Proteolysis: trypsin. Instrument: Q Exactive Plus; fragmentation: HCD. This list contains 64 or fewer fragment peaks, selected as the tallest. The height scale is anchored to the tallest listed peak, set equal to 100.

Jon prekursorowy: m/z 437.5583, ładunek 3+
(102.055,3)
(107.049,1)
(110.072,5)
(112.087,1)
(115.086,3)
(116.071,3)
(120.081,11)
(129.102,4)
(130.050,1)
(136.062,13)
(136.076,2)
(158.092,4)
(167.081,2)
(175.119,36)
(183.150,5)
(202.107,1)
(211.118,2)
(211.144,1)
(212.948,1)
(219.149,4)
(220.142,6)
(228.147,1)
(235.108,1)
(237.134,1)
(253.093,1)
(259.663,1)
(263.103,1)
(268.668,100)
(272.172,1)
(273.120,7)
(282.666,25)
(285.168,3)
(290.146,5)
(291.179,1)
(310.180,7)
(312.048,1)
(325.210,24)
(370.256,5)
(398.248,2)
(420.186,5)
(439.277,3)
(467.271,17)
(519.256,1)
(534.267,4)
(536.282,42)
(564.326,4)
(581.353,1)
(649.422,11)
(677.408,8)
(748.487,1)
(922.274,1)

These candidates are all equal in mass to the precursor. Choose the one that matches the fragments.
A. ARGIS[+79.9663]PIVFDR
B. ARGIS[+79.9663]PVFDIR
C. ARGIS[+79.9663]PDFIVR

A, which is ARGIS[+79.9663]PIVFDR. b and y ions matched: 6 for A, 4 for B and 4 for C.

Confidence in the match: confident
Fragment matches: y4 536.28 | y1 175.12 | b6-H3PO4++ 282.67 | b5-H3PO4 467.27 | immonium F 120.08 | b7-H3PO4 677.41 | y2-NH3 273.12 | internal PI-CO 183.15 | y3-NH3 420.19 | a4 370.26 | y2 290.15 | y1-NH3 158.09 | b6-H3PO4 564.33 | b3 285.17 | b4 398.25 | b2-NH3 211.12 | immonium R-NH3 112.09 | internal FD 263.10 | internal FD-CO 235.11 | internal PI 211.14 | b2 228.15 | y4-NH3 519.26